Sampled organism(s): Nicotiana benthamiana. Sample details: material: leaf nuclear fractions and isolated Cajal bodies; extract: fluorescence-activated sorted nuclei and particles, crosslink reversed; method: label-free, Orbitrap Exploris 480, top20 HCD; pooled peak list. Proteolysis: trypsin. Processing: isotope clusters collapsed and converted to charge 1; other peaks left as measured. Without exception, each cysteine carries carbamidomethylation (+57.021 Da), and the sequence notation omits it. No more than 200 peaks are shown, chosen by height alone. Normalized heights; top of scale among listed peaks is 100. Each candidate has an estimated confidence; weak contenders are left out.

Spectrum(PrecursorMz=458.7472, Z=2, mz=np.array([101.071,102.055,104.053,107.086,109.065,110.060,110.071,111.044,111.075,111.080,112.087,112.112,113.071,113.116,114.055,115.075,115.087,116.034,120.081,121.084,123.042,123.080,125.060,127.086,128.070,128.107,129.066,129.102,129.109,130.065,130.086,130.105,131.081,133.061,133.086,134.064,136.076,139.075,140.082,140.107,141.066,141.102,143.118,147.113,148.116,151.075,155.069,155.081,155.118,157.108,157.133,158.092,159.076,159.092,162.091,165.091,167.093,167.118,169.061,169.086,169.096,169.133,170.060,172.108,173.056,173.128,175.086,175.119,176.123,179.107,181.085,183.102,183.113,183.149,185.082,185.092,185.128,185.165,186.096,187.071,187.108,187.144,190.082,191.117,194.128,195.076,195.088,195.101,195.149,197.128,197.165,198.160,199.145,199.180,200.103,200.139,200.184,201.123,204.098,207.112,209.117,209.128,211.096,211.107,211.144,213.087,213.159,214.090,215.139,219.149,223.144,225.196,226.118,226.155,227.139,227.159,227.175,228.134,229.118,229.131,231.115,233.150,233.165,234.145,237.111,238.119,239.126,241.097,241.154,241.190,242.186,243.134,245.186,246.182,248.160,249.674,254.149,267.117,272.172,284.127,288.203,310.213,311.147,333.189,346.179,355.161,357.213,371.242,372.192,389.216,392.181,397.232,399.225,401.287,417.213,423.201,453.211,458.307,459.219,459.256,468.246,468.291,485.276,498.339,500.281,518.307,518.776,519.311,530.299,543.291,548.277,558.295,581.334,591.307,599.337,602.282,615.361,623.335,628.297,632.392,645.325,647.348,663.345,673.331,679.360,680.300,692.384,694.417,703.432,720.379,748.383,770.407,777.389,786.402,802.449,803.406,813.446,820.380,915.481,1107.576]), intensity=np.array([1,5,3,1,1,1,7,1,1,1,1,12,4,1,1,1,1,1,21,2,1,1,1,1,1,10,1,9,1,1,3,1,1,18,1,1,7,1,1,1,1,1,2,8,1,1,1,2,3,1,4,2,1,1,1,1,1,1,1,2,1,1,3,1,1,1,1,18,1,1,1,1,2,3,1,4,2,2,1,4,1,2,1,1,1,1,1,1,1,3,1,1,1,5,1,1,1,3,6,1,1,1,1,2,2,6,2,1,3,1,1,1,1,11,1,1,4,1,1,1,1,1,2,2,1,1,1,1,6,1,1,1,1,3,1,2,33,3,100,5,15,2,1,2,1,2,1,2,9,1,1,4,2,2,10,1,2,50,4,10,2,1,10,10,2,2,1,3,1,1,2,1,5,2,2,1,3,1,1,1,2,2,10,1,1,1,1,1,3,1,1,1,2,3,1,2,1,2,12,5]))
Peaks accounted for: 175.12 y1+ +R | 272.17 y2+ +P | 500.28 y4+ +LD | 663.35 y5+ +Y | 777.39 y6+ +N | 140.11 b1+ +[+26.0157]-I | 254.15 b2+ +N | 417.21 b3+ +Y | 530.30 b4+ +L | 645.33 b5+ +D | 157.11 y1-H2O+ | 158.09 y1-NH3+ | 628.30 b5-NH3+ | 112.11 a1+ | 226.16 a2+ | 389.22 a3+ | 185.09 internal-DP-CO | 201.12 internal-LD-CO | 213.09 internal-DP | 229.12 internal-LD | 392.18 internal-YLD | 112.09 R-NH3 immonium | 136.08 Y immonium | 113.12 a1+ 13C | 176.12 y1+ 13C | 186.10 internal-DP-CO 13C | 214.09 internal-DP 13C | 227.16 a2+ 13C
Rank 1: [+26.0157]-INYLDPR 85%